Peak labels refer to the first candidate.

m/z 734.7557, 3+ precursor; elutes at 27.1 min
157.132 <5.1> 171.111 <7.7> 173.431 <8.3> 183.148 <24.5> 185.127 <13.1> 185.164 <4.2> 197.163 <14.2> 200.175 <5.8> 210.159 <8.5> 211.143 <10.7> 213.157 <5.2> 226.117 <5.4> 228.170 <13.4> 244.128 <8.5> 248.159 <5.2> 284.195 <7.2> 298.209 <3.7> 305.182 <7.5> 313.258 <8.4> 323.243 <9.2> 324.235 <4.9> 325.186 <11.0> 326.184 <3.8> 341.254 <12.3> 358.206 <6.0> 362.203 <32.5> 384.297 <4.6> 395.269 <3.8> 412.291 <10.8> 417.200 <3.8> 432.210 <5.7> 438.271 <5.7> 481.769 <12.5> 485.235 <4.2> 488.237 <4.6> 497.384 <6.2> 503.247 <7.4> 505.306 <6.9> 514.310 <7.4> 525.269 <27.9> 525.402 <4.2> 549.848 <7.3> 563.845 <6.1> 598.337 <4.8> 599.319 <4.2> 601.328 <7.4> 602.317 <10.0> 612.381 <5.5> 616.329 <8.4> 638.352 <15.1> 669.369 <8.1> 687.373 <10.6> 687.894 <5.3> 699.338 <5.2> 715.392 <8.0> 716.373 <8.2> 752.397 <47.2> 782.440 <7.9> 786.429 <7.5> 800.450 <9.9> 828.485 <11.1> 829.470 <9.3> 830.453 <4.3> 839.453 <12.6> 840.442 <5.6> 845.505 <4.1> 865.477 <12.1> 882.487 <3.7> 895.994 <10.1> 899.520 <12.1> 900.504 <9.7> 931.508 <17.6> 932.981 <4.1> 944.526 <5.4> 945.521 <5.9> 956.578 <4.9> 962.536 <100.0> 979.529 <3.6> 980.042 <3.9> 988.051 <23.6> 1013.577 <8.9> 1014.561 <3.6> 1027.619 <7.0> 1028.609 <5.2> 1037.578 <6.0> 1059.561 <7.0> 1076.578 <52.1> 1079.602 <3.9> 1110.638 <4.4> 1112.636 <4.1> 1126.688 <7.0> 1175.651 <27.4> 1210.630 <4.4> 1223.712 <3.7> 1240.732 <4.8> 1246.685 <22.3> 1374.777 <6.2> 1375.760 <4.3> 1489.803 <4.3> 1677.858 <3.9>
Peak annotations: 248.159 (y(2)); 305.182 (y(3)); 362.203 (y(4)); 525.269 (y(5)); 638.352 (y(6)); 752.397 (y(7)); 865.477 (y(8)); 962.536 (y(9)); 481.769 (y(9)++); 1076.578 (y(10)); 1175.651 (y(11)); 1246.685 (y(12)); 1374.777 (y(13)); 687.894 (y(13)++); 1489.803 (y(14)); 1677.858 (y(16)); 839.453 (y(16)++); 895.994 (y(17)++); 931.508 (y(18)++); 988.051 (y(19)++); 1037.578 (y(20)++); 228.170 (b(2)); 341.254 (b(3)); 412.291 (b(4)); 828.485 (b(8)); 956.578 (b(9)); 1027.619 (b(10)); 514.310 (b(10)++); 1126.688 (b(11)); 563.845 (b(11)++); 1240.732 (b(12)); 944.526 (y(9)-H2O); 945.521 (y(9)-NH3); 1059.561 (y(10)-NH3); 830.453 (y(16)-H2O++); 979.529 (y(19)-NH3++); 210.159 (b(2)-H2O); 211.143 (b(2)-NH3); 323.243 (b(3)-H2O); 395.269 (b(4)-NH3); 505.306 (b(10)-H2O++); 1223.712 (b(12)-NH3); 200.175 (a(2)); 313.258 (a(3)); 384.297 (a(4)); 171.111 (internal AV); 185.127 (internal IA); 244.128 (internal DK); 284.195 (internal VIA); 325.186 (internal NPI); 417.200 (internal LSTD); 432.210 (internal STDK); 438.271 (internal PINL)
Best match: KVIALSTDKAVNPINLYGGTK (99%)
PTMs: none
Chemical formula: C99H168N26O30
Matched intensity: 68%
Bond coverage: 18 of 20
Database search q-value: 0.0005
From protein: UDP-N-acetylglucosamine 4,6-dehydratase (pseB, D5RFG3)
Position in protein: 126-146
Neutral mass: 2201.245 Da
Order not fixed by the main ion series: S6-T7, T20-K21

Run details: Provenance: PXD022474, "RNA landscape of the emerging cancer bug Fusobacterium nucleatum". Sampled organism(s): Fusobacterium nucleatum subsp. nucleatum ATCC 23726. Recorded for this sample: strain: ATCC 23726. Enzyme used for proteolysis: trypsin. Acquisition details: instrument Orbitrap Fusion, fragmentation HCD.